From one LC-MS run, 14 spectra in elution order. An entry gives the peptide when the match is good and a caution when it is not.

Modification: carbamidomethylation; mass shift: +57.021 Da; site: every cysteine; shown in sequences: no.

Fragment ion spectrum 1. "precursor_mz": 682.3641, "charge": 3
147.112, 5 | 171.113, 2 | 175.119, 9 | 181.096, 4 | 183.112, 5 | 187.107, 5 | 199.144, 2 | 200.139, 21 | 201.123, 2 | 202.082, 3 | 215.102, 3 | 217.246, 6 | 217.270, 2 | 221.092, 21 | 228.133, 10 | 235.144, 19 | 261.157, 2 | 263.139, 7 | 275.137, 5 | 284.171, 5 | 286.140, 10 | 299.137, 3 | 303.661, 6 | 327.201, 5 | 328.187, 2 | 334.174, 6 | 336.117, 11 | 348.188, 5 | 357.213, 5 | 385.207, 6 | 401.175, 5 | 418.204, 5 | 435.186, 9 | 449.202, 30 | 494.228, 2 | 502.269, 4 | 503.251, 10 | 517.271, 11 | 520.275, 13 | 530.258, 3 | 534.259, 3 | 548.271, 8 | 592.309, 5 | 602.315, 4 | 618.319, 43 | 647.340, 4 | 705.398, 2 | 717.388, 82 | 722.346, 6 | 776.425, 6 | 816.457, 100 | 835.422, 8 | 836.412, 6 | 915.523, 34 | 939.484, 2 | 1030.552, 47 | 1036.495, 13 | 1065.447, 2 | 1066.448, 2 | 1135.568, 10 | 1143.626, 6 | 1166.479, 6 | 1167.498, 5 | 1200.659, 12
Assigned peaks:
147.11,y1 +K
261.16,y2 +N
348.19,y3 +S
592.31,y5 +ML
705.40,y6 +L
776.43,y7 +A
939.48,y8 +Y
722.35,b6
835.42,b7 +I
517.27,b9 2+ +PT
275.14,b2-NH3
717.39,b13-H2O 2+
Assignment: KYTQSNIPTAYALMLSNK with an M+2 precursor
Confidence: almost certain, 98%
Precursor neutral mass: 2044.070 Da (M+2 peak)

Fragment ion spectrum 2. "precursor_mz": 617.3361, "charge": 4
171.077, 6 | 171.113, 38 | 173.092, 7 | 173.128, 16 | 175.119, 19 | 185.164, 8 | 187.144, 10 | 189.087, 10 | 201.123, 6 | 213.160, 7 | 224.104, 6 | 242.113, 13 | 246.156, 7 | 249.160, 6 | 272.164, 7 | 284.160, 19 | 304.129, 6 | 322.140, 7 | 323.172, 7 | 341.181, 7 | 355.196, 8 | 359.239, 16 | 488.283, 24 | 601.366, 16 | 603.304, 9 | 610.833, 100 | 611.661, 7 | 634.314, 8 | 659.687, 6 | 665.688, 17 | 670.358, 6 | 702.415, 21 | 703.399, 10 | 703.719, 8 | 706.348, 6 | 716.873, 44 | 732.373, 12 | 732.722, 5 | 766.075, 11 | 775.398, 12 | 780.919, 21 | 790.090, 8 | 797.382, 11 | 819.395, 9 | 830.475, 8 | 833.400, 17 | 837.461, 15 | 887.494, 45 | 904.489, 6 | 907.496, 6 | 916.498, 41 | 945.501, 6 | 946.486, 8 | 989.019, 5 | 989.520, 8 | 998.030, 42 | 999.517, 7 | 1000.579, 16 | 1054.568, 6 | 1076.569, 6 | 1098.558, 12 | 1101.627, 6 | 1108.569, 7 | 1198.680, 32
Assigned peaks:
175.12,y1 +R
246.16,y2 +A
359.24,y3 +I
488.28,y4 +E
601.37,y5 +I
702.42,y6 +T
830.48,y7 +Q
887.49,y8 +G
1000.58,y9 +L
1101.63,y10 +T
1198.68,y11 +P
716.87,y13 2+ +PD[Cation:Na]
780.92,y14 2+ +K
837.46,y15 2+ +I
916.50,y17 2+ +GT
998.03,y18 2+ +Y
665.69,y18 3+
766.08,y21 3+ +TSI
171.11,b2 +VA
907.50,y17-H2O 2+
989.02,y18-H2O 2+
989.52,y18-NH3 2+
341.18,b4-H2O
775.40,b8-H2O
171.08,int TS-H2O
173.09,int AT
173.13,int SI-CO
189.09,int TS
201.12,int SI
304.13,int YGT-H2O
322.14,int YGT
Assignment: VATSIYGTIKPDPTLGQTIEIAR + a sodium ion in place of a proton (+21.982 Da) (site open)
Confidence: highly likely, 90%
Precursor neutral mass: 2465.315 Da

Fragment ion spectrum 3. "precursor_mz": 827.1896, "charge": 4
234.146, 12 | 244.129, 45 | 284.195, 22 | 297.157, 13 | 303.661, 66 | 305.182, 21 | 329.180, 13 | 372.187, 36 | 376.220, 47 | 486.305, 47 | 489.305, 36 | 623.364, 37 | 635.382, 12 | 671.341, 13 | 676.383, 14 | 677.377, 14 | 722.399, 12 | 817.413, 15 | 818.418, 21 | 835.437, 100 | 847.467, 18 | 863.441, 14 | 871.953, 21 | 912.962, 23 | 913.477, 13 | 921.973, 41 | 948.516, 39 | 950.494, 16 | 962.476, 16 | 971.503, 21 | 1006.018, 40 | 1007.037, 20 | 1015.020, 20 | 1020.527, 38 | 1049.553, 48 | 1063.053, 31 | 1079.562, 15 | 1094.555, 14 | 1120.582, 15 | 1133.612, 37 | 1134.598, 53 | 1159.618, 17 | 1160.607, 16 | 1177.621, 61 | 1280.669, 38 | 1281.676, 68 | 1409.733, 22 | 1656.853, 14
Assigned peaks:
234.15,y2 +SK
305.18,y3 +A
376.22,y4 +A
489.31,y5 +I
835.44,y8 +NTM
948.52,y9 +I
1049.55,y10 +T
1120.58,y11 +A
1177.62,y12 +G
921.97,b17 2+
971.50,b18 2+ +V
1015.02,b19 2+ +S
817.41,y8-H2O
818.42,y8-NH3
1159.62,y12-H2O
1160.61,y12-NH3
912.96,b17-H2O 2+
913.48,b17-NH3 2+
1006.02,b19-H2O 2+
244.13,int SVG
329.18,int TIN
Assignment: LSTEGKPLKGAHIYMDTVSVGATINTMIAASK with an M+1 precursor
Confidence: highly likely, 90%
Precursor neutral mass: 3304.729 Da (M+1 peak)

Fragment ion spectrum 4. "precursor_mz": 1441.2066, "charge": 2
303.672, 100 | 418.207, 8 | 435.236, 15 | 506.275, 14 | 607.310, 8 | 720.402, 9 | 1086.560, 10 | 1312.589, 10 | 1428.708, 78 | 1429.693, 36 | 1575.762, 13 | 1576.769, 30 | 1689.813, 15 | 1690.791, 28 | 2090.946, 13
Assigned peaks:
435.24,y3 +PYR
506.28,y4 +A
607.31,y5 +T
720.40,y6 +L
1086.56,y9 +HQT
1428.71,y12 +PNM
1575.76,y13 +F
1689.81,y14 +N
418.21,y3-NH3
1576.77,y13 iso1
Assignment: FIETGEITNSVNFPNMHQTLTAPYR with an M+1 precursor
Confidence: highly likely, 85%
Precursor neutral mass: 2880.399 Da (M+1 peak)

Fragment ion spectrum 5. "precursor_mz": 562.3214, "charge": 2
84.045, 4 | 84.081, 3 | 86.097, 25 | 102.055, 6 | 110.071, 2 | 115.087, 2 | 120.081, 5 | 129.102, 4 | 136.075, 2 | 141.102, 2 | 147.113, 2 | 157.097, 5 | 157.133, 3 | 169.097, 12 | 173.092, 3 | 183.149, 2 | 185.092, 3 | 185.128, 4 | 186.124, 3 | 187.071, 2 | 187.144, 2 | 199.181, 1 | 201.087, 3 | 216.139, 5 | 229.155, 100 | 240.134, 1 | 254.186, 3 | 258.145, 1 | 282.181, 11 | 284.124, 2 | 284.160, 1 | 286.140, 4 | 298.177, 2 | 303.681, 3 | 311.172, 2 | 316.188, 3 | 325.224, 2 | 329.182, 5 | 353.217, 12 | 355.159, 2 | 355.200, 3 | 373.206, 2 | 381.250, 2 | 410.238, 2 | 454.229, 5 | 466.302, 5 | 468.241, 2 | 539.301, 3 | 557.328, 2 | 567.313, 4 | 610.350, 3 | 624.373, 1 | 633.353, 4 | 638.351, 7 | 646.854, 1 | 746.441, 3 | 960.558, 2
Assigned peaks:
229.16,y2 +PL
316.19,y3 +S
373.21,y4 +G
557.33,y6 +AI
157.10,b2 +VG
286.14,b3 +E
454.23,b5 +PA
567.31,b6 +I
638.35,b7 +A
298.18,y3-H2O
355.20,y4-H2O
129.10,a2
258.15,a3
141.10,int PA-CO
157.13,int AI-CO
169.10,int PA
185.09,int SP
185.13,int AI
187.07,int GE
282.18,int PAI
284.12,int GEP
329.18,int AIGS
353.22,int PAIA
355.16,int GEPA
466.30,int PAIAI
84.05,imm(E-H2O)
86.10,imm(L/I)
102.06,imm(E)
Assignment: VGEPAIAIGSPL
Confidence: almost certain, 99%
Precursor neutral mass: 1122.628 Da

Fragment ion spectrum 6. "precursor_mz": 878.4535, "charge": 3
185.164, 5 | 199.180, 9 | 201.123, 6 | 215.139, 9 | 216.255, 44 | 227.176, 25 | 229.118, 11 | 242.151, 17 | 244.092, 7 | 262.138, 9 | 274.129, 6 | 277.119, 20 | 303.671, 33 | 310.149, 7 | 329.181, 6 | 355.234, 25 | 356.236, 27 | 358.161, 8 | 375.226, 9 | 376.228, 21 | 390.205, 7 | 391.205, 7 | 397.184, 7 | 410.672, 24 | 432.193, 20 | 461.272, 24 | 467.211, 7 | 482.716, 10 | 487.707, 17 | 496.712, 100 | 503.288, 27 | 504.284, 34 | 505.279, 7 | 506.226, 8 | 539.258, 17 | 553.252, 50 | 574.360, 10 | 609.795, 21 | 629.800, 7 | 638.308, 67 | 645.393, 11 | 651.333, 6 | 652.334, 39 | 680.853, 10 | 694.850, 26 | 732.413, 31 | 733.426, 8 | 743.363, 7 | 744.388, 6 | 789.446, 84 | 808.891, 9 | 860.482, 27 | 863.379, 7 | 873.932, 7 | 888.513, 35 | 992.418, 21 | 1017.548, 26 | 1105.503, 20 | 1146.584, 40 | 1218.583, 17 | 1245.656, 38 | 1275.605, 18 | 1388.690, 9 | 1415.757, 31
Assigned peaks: none
Assignment: no peptide assigned
Precursor neutral mass: 2632.339 Da

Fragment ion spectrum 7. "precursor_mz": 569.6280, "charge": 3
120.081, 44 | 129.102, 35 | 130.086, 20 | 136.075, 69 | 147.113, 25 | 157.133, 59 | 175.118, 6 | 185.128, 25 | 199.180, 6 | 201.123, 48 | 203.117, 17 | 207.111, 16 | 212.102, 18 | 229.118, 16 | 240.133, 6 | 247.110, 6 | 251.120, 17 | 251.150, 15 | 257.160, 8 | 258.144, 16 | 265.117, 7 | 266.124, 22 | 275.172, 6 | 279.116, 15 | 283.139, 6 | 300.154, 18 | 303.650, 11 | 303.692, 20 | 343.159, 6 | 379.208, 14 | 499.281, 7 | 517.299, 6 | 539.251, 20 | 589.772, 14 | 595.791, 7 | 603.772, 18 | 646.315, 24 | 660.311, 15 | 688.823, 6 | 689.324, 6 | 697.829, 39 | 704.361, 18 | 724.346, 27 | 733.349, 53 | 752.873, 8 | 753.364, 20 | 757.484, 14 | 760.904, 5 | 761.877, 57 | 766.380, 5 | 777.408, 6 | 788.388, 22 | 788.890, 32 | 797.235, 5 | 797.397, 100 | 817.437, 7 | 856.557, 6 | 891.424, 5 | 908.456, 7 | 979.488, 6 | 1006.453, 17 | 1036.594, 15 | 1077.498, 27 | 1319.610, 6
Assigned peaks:
147.11,y1 +K
275.17,y2 +Q
517.30,y4 +EI
704.36,y12 2+
761.88,y13 2+ +D
797.40,y14 2+ +A
185.13,b2 +LA
300.15,b3 +D
1319.61,b12
129.10,y1-H2O
130.09,y1-NH3
257.16,y2-H2O
258.14,y2-NH3
499.28,y4-H2O
752.87,y13-H2O 2+
753.36,y13-NH3 2+
788.39,y14-H2O 2+
788.89,y14-NH3 2+
157.13,a2
Assignment: LADIIMVLAPDEIQK plus a calcium ion in place of two protons (+37.947 Da), site not determined
Confidence: highly likely, 90%
Precursor neutral mass: 1705.862 Da

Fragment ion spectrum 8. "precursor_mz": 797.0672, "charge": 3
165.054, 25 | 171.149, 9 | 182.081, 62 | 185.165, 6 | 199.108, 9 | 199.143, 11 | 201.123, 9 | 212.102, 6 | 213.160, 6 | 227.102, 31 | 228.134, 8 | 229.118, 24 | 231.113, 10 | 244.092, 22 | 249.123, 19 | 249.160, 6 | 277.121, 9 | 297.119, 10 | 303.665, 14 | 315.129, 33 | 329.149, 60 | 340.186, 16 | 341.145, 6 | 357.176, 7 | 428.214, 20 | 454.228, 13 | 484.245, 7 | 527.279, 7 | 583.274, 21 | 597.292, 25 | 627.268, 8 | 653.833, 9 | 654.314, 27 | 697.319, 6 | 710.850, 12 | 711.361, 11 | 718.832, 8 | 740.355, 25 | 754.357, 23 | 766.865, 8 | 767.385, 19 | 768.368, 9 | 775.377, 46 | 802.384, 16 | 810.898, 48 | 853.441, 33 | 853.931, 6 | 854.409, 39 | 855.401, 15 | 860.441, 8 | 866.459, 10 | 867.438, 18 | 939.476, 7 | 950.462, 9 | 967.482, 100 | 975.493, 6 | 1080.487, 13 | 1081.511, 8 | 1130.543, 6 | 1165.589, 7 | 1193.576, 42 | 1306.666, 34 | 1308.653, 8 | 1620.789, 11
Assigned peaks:
182.08,y1 +Y
329.15,y2 +F
340.19,b3 +LPE
740.36,b6 +RDE
853.44,b7 +I
967.48,b8 +N
484.25,b8 2+
1193.58,b10 +PE
597.29,b10 2+
1306.67,b11 +I
653.83,b11 2+
710.85,b12 2+ +N
775.38,b13 2+ +E
1620.79,b14 +A
810.90,b14 2+
867.44,b15 2+ +L
1081.51,y18-NH3 2+
950.46,b8-NH3
766.87,b13-NH3 2+
802.38,b14-NH3 2+
1165.59,a10
171.15,int VV-CO
185.17,int LV-CO
199.11,int PE-CO
199.14,int VV
201.12,int VE-CO
212.10,int NP
213.16,int LV
227.10,int PE
228.13,int IN
229.12,int VE
244.09,int NE
249.12,int EF-CO
277.12,int EF
297.12,int NEA-H2O
315.13,int NEA
341.15,int NPE
357.18,int EIN
428.21,int INEA
454.23,int EINP
583.27,int PEINE
627.27,int PERDE
Assignment: LPERDEINPEINEALVVEFY
Confidence: almost certain, 99%
Precursor neutral mass: 2388.180 Da

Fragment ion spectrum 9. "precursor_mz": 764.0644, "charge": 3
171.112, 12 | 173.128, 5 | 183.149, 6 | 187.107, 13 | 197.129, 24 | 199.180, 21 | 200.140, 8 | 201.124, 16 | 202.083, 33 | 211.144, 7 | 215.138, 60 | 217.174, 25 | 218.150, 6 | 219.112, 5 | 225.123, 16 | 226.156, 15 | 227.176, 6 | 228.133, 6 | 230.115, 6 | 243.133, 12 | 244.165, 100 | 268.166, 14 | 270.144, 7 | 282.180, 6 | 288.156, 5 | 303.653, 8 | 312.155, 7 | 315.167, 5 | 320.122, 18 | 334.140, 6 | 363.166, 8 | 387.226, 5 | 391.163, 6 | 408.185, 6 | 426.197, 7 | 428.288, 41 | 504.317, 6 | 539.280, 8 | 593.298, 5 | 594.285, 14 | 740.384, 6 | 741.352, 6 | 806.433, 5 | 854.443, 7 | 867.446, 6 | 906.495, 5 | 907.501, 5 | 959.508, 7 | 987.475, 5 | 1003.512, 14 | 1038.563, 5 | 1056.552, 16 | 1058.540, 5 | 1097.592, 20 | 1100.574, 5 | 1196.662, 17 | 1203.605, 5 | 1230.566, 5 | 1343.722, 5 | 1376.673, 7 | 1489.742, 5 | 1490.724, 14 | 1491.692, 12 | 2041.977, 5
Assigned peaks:
244.17,y2 +PK
504.32,y4 +FI
1097.59,y9
1196.66,y10 +V
1343.72,y11 +F
867.45,y15 2+
243.13,b2 +EL
226.16,y2-H2O
225.12,b2-H2O
312.16,b3-H2O
426.20,b4-H2O
539.28,b5-H2O
215.14,a2
315.17,int LSN
320.12,int GFD
334.14,int FDA
391.16,int GFDA
Assignment: ELSNLGFDAFVN[Deamidated]EHLVFIPK
Confidence: highly likely, 85%
Precursor neutral mass: 2289.171 Da

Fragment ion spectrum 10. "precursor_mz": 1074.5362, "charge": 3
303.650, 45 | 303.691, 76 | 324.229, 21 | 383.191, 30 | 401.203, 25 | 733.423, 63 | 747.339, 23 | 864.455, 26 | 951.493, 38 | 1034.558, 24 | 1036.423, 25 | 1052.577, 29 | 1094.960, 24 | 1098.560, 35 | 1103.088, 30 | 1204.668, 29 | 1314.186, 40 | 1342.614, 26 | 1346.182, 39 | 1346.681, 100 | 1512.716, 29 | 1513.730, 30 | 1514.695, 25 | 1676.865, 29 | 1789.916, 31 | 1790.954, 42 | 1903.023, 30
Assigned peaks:
1034.56,y8
1204.67,y10 +AV
1790.95,y15
1052.58,y18 2+ +SIL
1103.09,y19 2+ +T
1346.68,y23 2+
401.20,b4
383.19,b4-H2O
Assignment: IAESEPGM[Oxidation]WTSILLTN[Deamidated]QEAVLDRIENFK
Confidence: less likely, 30%
Close rivals: IAESEPGM[Oxidation]WTSILLTNQ[Deamidated]EAVLDRIENFK (less likely, 15%)
Precursor neutral mass: 3220.587 Da

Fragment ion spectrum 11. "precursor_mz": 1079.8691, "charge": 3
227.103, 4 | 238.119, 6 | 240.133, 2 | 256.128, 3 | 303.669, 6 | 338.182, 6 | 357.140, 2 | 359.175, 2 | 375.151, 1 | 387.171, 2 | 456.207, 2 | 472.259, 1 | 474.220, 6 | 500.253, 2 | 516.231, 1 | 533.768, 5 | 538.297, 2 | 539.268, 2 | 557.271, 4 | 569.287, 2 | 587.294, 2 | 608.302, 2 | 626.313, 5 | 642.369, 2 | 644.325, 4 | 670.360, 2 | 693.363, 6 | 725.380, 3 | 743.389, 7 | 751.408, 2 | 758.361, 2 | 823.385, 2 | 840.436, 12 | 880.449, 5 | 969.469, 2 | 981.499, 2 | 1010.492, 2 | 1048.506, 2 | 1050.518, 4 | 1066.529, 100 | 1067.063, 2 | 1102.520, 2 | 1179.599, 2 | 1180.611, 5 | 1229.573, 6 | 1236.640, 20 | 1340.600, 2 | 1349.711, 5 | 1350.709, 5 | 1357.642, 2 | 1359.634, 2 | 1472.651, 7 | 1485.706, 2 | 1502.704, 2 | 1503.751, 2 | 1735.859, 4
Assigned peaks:
693.36,y6
840.44,y7 +F
969.47,y8 +E
1066.53,y9 +P
533.77,y9 2+
1179.60,y10 +I
1236.64,y11 +G
1349.71,y12 +L
1735.86,y16
375.15,b4
474.22,b5 +V
587.29,b6 +L
644.33,b7 +G
743.39,b8 +V
1102.52,b11 +TEE
1502.70,b15
338.18,y6-H2O 2+
1048.51,y9-H2O
357.14,b4-H2O
456.21,b5-H2O
569.29,b6-H2O
626.31,b7-H2O
725.38,b8-H2O
227.10,int PE
238.12,int GTP-H2O
256.13,int GTP
359.18,int GMLG
387.17,int PTGM
500.25,int PTGML
557.27,int PTGMLG
1350.71,y12 iso1
Assignment: SGTEVLGVTEEEIGTPTGMLGIPEFGTNFVR
Confidence: highly likely, 90%
Precursor neutral mass: 3236.585 Da

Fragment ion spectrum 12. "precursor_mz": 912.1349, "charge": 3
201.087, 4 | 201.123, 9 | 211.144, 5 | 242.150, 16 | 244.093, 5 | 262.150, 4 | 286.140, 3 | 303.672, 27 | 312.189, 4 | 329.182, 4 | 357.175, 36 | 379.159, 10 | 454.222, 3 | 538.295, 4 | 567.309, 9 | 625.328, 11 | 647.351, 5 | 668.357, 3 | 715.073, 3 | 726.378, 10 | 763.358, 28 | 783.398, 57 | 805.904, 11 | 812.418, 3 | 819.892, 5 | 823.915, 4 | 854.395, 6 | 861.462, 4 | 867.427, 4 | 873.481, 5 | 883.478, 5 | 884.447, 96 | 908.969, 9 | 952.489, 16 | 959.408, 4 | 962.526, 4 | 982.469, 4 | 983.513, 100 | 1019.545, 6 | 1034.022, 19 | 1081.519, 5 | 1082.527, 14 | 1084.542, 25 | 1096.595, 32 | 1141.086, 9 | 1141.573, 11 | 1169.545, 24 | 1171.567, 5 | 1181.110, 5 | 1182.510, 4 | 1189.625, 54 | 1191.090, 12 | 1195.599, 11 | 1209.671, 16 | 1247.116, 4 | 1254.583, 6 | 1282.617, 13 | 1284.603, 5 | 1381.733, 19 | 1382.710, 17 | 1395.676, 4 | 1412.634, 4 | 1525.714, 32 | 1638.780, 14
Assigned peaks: none
Assignment: no reliable match
Precursor neutral mass: 2733.383 Da

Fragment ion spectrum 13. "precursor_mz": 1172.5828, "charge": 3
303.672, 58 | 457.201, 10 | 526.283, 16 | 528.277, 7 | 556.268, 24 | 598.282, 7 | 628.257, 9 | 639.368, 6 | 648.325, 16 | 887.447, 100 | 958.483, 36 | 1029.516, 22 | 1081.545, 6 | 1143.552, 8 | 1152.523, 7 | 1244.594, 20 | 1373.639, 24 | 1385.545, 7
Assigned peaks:
648.33,y6
887.45,y9 +PAA
958.48,y10 +A
1029.52,y11 +A
1143.55,y12 +N
1244.59,y13 +T
1373.64,y14 +E
457.20,b5
556.27,b6 +V
1081.55,b11
528.28,a6
526.28,int PVTEV
639.37,int PVTEVI
Assignment: GN[Deamidated]GQVVPVTEVIGYIGSAGETIETNAAPAASADDLK
Confidence: more likely than not, 75%
Close rivals: GNGQ[Deamidated]VVPVTEVIGYIGSAGETIETNAAPAASADDLK (less likely, 5%)
Precursor neutral mass: 3514.727 Da

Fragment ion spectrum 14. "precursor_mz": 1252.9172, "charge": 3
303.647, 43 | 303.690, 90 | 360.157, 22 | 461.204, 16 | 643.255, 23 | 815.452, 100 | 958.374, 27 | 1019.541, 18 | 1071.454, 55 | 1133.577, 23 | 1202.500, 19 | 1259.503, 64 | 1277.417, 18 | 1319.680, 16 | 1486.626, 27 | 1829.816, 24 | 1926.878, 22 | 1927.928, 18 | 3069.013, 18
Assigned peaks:
815.45,y7
1019.54,y9 +GF
1133.58,y10 +N
1319.68,y11 +W
643.26,b6
958.37,b8 +WE
1071.45,b9 +I
1202.50,b10 +M
1259.50,b11 +G
1486.63,b13 +LN
1829.82,b16 +ITE
1926.88,b17 +P
360.16,int PFD
461.20,int PFDT
Assignment: DTMTGHWEIMGLNITEPFDTFWNGFPEEIISK with an M+1 precursor
Confidence: highly likely, 90%
Precursor neutral mass: 3755.730 Da (M+1 peak)

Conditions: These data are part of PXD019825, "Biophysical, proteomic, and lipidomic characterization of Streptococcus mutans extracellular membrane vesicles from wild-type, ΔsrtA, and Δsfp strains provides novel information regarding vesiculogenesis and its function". The biological source of the sample is Streptococcus mutans serotype C. Digestion: trypsin. Measurements were performed with Q Exactive HF as the instrument.